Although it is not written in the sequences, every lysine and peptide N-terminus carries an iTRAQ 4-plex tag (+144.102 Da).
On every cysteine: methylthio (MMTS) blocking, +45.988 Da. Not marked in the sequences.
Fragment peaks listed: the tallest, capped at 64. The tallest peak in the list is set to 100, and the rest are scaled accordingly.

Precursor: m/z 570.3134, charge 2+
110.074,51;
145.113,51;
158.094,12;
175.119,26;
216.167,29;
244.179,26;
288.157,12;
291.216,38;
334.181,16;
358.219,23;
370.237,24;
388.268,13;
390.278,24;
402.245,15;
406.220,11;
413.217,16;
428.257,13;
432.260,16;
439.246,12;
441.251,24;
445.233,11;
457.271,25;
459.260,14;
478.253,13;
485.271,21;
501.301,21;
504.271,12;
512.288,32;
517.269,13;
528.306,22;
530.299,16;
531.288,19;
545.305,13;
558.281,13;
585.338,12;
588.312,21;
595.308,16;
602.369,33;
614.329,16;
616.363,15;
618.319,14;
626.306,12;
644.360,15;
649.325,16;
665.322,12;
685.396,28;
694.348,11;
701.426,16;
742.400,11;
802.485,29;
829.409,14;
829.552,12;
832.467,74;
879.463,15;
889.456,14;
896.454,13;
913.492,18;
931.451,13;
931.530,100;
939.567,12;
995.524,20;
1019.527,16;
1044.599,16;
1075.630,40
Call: VFM(+15.99)GISGLR (confidence 90%)
Mods: oxidation on M3
Intensity explained: 16%
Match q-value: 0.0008
Order not fixed by the main ion series: F2-M3, S6-L8
Interpreted peaks:
* 158.094 = y1-NH3
* 175.119 = y1
* 244.179 = b1
* 432.260 = y4
* 585.338 = y6-NH3
* 595.308 = b4
* 602.369 = y6
* 832.467 = y8-CH4SO

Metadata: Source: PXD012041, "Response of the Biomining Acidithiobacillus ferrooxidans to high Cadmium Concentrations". Sample source (organism): Acidithiobacillus ferrooxidans ATCC 53993. Sample details: strain: ATCC 53993; material: cells; itraq mix: control (114), adapted to 100 mM CdSO4 (115), 60 min shock in 75 mM CdSO4 (116). The peptides come from proteins digested with trypsin. Acquisition instrument: TripleTOF 5600.